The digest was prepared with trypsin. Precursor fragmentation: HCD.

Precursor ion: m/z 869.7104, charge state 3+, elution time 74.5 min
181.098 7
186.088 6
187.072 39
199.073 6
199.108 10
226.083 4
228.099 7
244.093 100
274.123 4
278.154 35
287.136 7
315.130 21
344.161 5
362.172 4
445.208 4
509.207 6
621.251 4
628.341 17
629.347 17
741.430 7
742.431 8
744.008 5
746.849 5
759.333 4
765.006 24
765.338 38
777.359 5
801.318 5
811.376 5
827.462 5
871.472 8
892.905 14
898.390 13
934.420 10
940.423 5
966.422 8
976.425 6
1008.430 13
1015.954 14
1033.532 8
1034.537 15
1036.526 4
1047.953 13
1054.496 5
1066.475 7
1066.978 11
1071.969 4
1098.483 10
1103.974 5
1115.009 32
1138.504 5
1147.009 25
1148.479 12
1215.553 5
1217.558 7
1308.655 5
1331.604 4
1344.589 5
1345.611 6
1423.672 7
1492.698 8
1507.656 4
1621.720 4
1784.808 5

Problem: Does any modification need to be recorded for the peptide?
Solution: Yes: oxidation on M8.

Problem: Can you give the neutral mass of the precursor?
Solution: Result 2606.109 Da; calc: (m/z − 1.00728) × 3.

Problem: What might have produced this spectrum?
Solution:
* DAGAPTYM(+15.99)YEFQYRPSFSSDMK, 99%

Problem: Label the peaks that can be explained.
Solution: 278.154 y2+ | 898.390 y8+ | 1054.496 y9+ | 1217.558 y10+ | 1345.611 y11+ | 1492.698 y12+ | 746.849 y12++ | 1621.720 y13+ | 811.376 y13++ | 1784.808 y14+ | 892.905 y14++ | 966.422 y15++ | 1047.953 y16++ | 1098.483 y17++ | 1147.009 y18++ | 187.072 b2+ | 244.093 b3+ | 315.130 b4+ | 934.420 y15-CH4SO++ | 1015.954 y16-CH4SO++ | 1066.475 y17-CH4SO++ | 1115.009 y18-CH4SO++ | 1138.504 y18-NH3++ | 226.083 b3-H2O+ | 759.333 b8-CH4SO+ | 287.136 a4+ | 181.098 int(PT-H2O) | 199.108 int(PT) | 344.161 int(PTY-H2O) | 362.172 int(PTY) | 509.207 int(PTYM(+15.99)) | 621.251 int(PSFSSD) | 801.318 int(PTYM(+15.99)YE) | 1066.978 y17-CH4SO++ isotope

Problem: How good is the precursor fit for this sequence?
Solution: By calculation the m/z is 869.7104, which means an error of 0.0 ppm.